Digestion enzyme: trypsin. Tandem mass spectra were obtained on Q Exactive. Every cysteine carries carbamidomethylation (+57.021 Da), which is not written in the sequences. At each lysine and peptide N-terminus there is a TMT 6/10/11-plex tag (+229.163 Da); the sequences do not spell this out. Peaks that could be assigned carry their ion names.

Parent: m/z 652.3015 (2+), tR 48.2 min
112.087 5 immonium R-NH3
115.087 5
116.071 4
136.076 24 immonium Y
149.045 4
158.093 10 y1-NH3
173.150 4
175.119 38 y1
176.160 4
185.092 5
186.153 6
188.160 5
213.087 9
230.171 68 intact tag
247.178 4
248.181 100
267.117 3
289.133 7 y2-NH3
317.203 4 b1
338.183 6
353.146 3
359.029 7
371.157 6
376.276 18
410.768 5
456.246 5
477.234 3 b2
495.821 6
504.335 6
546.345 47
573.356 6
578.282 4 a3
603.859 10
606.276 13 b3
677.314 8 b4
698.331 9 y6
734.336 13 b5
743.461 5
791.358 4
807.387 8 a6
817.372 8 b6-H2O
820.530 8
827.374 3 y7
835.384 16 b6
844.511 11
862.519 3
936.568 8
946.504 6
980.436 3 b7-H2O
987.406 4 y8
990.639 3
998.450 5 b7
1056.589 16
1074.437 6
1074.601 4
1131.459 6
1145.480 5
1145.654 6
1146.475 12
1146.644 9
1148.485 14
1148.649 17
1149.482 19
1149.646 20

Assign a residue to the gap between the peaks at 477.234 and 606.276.
Measured gap 129.042 versus residue mass 129.043: a match to glutamate (E).

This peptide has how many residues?
A total of 9 residues.

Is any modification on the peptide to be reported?
No, none to report.

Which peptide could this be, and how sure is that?
SCEAGTYMR
Reliability: 99%
Next best: none